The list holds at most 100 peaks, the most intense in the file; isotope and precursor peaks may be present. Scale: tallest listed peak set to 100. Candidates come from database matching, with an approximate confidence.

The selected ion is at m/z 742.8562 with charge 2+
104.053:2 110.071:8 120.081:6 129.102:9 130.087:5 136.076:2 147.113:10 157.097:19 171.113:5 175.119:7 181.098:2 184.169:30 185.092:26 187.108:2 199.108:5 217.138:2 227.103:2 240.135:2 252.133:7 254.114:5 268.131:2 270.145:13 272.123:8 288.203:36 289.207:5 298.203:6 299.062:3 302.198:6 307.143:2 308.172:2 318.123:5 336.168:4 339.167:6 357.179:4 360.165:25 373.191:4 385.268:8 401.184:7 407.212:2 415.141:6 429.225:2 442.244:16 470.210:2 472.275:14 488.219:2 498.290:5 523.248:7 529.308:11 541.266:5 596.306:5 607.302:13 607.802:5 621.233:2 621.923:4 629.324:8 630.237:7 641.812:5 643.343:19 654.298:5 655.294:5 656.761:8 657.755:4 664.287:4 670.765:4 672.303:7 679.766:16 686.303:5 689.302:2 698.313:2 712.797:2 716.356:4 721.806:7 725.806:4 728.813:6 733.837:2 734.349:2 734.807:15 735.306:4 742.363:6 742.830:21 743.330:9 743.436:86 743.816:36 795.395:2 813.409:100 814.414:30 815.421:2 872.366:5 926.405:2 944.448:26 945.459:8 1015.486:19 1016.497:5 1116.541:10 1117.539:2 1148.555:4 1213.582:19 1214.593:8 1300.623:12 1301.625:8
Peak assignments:
104.053 imm(M)
157.097 a2
171.113 int. PT-CO
175.119 y1
181.098 int. PT-H2O
185.092 b2
199.108 int. PT
227.103 int. PE
252.133 int. PTA-H2O
254.114 b3-H2O
270.145 int. PTA
272.123 b3
288.203 y2
289.207 y2 isotope
357.179 int. SPTA
401.184 int. PTAM
407.212 y7++
523.248 b6-H2O
541.266 b6
607.302 y11++
607.802 y11++ isotope
629.324 y5
641.812 y12-H2O++
654.298 b7-H2O
672.303 b7
716.356 y6
734.349 prec-NH3++
795.395 y7-H2O
813.409 y7
814.414 y7 isotope
815.421 y7 2nd isotope
944.448 y8
945.459 y8 isotope
1015.486 y9
1016.497 y9 isotope
1116.541 y10
1117.539 y10 isotope
1213.582 y11
1214.593 y11 isotope
1300.623 y12
1301.625 y12 isotope
Best match: SPSPTAMPSPEDLR, very high
PTMs: none | Elemental formula: C62H101N17O23S | Precursor mass error: +0.1 ppm | Cleavages seen: 10 of 13 | From protein: Protein MENT (MENT, Q9BUN1) | Location: 187-200 | Organism: Homo sapiens | Precursor neutral mass: 1483.698 Da

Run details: The sample was obtained from Homo sapiens. Recorded for this sample: material: ejaculated spermatozoa. Precursor fragmentation: HCD.